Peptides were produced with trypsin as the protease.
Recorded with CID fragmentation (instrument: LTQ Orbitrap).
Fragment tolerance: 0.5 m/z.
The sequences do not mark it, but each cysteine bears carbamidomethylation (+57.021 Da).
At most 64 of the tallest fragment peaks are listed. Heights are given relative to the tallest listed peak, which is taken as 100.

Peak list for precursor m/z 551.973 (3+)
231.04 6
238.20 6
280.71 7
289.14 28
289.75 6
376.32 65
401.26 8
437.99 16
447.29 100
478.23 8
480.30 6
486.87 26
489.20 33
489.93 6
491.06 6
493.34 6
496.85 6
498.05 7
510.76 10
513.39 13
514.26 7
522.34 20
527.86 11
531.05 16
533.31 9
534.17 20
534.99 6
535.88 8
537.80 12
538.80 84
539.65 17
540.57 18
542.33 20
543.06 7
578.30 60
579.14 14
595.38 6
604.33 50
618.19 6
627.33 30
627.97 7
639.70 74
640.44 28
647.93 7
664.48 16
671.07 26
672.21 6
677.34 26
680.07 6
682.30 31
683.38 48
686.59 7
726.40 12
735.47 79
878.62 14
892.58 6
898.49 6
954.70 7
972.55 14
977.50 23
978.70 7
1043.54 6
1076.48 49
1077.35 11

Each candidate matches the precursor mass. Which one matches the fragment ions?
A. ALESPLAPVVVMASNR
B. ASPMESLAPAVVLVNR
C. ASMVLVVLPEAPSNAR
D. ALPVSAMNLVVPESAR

(A)

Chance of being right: 0.99
Ions assigned: 447.29 = y4, 538.80 = b11^2, 735.47 = y14^2, 639.70 = b13^2, 376.32 = y3, 578.30 = y5, 604.33 = b12^2, 1076.48 = b11, 683.38 = b14^2, 489.20 = b10^2, 682.30 = b7, 627.33 = y12^2, 289.14 = y2, 671.07 = y13^2, 486.87 = y9^2, 677.34 = y6, 977.50 = b10, 522.34 = y10^2, 664.48 = b7-H2O, 878.62 = b9, 972.55 = y9, 513.39 = y10-H2O^2, 726.40 = y14-H2O^2, 1077.35 = b11 iso1, 401.26 = b4, 498.05 = b5, 978.70 = b10 iso1, 289.75 = y5^2, 1043.54 = y10, 595.38 = b12-H2O^2